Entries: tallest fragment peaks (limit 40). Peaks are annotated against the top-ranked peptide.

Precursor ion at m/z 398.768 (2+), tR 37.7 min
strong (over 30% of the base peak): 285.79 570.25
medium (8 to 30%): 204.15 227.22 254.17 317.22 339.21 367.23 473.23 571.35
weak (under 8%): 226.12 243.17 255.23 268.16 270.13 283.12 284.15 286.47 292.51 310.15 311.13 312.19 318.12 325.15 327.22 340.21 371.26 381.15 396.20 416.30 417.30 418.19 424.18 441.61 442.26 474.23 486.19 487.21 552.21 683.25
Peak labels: 204.15 is y2, 317.22 is y3, 416.30 is y4, 473.23 is y5, 570.25 is y6, 285.79 is y6²⁺, 227.22 is b2, 381.15 is b4, 417.30 is y4 M+1, 474.23 is y5 M+1, 571.35 is y6 M+1
Suggested sequence: LLPGVLGK - 99%
PTMs: none | Matched intensity: 66% | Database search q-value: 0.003 | Order not shown by the fragments: G7-K8

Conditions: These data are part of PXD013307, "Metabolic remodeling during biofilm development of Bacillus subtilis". organism=Bacillus subtilis subsp. subtilis NCIB 3610 = ATCC 6051 = DSM 10. Sample details: strain: NCIB 3610; material: pellicle biofilm cells; time: 32 h. Cleaved with trypsin. Fragment ions were generated by HCD. Fragment m/z values are accurate only to about 0.5.